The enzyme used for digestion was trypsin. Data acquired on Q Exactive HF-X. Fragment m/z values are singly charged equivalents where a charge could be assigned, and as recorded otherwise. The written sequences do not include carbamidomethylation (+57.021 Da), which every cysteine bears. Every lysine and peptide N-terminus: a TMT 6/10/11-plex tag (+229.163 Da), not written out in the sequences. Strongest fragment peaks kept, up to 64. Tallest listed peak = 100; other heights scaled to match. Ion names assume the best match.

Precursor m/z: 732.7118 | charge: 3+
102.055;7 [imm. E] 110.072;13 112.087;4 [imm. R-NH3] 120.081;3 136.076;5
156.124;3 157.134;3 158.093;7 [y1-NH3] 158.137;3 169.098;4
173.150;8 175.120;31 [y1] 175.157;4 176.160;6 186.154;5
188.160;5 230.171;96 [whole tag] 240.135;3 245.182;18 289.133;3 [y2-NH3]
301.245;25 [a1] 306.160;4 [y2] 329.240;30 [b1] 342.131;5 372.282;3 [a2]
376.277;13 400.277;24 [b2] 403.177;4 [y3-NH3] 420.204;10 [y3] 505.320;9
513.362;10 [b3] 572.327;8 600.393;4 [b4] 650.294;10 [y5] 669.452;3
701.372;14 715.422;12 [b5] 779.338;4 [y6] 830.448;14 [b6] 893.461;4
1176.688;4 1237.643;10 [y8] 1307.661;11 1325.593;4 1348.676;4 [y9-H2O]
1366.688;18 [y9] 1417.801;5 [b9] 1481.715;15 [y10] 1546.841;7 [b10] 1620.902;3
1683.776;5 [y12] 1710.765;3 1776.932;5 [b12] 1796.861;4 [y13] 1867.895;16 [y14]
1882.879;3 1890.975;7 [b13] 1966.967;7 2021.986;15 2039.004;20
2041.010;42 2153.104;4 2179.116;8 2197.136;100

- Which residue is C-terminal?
  R = arginine.

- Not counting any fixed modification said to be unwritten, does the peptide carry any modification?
  No modification to report.

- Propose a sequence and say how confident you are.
  VALSDDETKETENMR
Assignment confidence: almost certain

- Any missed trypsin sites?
  1 skipped, after K9.

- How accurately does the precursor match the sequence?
  The error is -0.4 ppm relative to the theoretical m/z of 732.7121.